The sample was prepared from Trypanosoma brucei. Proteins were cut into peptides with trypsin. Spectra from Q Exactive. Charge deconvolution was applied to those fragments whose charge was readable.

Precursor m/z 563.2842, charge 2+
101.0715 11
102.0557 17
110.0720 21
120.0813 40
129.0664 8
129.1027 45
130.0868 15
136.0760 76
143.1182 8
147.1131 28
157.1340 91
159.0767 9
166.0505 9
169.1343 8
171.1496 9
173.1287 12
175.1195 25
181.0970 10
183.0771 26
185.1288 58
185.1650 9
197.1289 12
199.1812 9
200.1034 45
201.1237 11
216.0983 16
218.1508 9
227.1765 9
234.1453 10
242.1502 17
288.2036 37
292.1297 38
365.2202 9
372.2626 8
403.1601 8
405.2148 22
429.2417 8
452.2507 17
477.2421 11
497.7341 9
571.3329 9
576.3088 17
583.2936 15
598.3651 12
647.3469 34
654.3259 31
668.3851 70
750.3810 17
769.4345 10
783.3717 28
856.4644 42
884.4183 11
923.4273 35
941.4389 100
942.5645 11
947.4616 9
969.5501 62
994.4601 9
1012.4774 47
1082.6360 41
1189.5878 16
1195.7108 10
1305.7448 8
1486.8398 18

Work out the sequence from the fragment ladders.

Precursor m/z 563.2842, charge 2+, neutral mass 1124.554 Da.

The y ladder begins at 19.018 (water plus a proton) and is read from the C-terminus:
y1 147.1131: +128.0953 = K
y2 218.1508: +71.0377 = A
y3 365.2202: +147.0694 = F
y4 452.2507: +87.0305 = S
y5 583.2936: +131.0429 = M
y6 654.3259: +71.0323 = A
y7 783.3717: +129.0458 = E
y8 884.4183: +101.0466 = T
y9 941.4389: +57.0206 = G
y10 1012.4774: +71.0385 = A
Step from the last y ion to MH+: 113.08 = L/I

b ladder, read from the N-terminal end, beginning with a proton (1.007):
b2 185.1288: +184.1215 = maybe A + L/I; order not shown
b3 242.1502: +57.0214 = G

Matched peptide: LAGTEAMSFAK. Calculated mass: 1124.554 Da. The masses do not tell L from I, so that choice is not read from the ladders.

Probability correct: 99%
Marked peaks:
m/z 147.1131: y1
m/z 218.1508: y2
m/z 365.2202: y3
m/z 452.2507: y4
m/z 583.2936: y5
m/z 654.3259: y6
m/z 783.3717: y7
m/z 884.4183: y8
m/z 941.4389: y9
m/z 1012.4774: y10
m/z 185.1288: b2
m/z 242.1502: b3
m/z 129.1027: y1-H2O
m/z 130.0868: y1-NH3
m/z 201.1237: y2-NH3
m/z 923.4273: y9-H2O
m/z 994.4601: y10-H2O
m/z 497.7341: y10-H2O(2+)
m/z 157.1340: a2
m/z 102.0557: E immonium
m/z 120.0813: F immonium